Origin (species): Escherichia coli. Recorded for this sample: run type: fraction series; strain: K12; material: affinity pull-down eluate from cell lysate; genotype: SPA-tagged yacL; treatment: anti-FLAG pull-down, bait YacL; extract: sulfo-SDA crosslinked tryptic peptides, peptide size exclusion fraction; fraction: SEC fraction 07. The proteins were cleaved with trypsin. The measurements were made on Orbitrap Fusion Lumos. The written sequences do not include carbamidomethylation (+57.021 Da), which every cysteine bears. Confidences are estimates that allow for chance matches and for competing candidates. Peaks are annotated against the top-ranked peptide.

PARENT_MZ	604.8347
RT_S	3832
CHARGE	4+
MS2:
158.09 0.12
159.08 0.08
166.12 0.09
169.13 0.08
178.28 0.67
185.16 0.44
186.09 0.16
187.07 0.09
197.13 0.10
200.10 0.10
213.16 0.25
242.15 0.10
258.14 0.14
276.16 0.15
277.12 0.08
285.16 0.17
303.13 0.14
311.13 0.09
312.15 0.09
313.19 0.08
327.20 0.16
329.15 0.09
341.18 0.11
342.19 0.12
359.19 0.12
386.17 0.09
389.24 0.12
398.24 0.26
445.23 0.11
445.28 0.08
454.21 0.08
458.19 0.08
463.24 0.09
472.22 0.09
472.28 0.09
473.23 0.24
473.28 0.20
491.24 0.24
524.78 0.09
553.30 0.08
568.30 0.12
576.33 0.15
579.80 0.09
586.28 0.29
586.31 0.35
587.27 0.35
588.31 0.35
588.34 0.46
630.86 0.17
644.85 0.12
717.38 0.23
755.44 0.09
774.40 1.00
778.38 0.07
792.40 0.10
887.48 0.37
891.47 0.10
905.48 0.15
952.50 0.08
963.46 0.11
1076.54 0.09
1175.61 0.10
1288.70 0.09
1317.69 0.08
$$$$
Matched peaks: 276.16 y2 +EK, 389.24 y3 +I, 588.34 y5 +AQ, 717.38 y6 +E, 359.19 y6++, 774.40 y7 +G, 887.48 y8 +L, 213.16 b2 +LV, 327.20 b3 +N, 398.24 b4 +A, 1175.61 b11, 588.31 b11++, 1288.70 b12 +I, 644.85 b12++, 258.14 y2-H2O, 579.80 b11-NH3++, 185.16 a2, 158.09 int. NA-CO, 159.08 int. GE-CO, 186.09 int. NA, 187.07 int. GE, 200.10 int. AQ, 242.15 int. LQ, 285.16 int. VNA, 311.13 int. EAQ-H2O, 313.19 int. AQI, 329.15 int. EAQ, 386.17 int. GEAQ
Putative peptide: LVNAVQQDVHAILQLGEAQIEK (prob. 99%)
Formula: C106H178N30O34 | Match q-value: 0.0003 | Protein match: RNA polymerase-associated protein RapA (rapA, P60241) | Location: 876-897 | Protein's organism: Escherichia coli | Order not fixed by the main ion series: L1-V2, V5-A11, L13-Q14, A18-Q19, E21-K22